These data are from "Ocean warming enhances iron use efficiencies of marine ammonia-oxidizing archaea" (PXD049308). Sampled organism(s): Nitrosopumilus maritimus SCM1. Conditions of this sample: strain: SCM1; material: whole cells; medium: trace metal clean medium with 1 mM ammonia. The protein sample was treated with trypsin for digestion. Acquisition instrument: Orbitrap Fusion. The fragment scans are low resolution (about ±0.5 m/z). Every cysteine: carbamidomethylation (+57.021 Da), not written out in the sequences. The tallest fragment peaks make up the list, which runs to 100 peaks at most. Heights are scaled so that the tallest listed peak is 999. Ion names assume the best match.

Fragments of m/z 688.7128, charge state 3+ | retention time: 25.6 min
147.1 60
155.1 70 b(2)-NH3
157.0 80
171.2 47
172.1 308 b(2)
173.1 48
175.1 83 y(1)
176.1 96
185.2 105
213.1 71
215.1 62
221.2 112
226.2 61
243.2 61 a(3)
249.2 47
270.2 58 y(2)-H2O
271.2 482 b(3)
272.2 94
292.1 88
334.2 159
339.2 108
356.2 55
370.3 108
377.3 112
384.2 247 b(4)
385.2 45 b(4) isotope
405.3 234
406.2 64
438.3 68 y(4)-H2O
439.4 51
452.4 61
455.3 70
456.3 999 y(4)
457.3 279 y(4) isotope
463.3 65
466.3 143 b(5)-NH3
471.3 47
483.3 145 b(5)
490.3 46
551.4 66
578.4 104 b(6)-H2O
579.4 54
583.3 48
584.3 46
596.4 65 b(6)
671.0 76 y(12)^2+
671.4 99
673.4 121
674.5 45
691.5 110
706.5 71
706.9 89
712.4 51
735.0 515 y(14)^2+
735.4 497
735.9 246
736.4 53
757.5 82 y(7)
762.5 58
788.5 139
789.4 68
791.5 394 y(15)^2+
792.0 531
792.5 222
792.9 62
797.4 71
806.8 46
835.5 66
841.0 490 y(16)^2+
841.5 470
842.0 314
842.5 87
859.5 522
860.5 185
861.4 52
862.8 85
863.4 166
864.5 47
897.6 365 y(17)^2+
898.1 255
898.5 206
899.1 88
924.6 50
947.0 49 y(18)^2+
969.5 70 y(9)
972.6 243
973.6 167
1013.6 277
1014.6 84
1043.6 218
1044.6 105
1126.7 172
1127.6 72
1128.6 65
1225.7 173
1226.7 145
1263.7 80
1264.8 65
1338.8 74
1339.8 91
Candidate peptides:
1. GNVIVLGATNRPDSVDPALR	0.99
Theoretical neutral mass: 2063.1124 Da; Mass error: +2.0 ppm; Intensity explained: 35%; Bond coverage: 10 of 19; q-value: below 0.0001; Species: Nitrosopumilus maritimus; Neutral mass: 2063.117 Da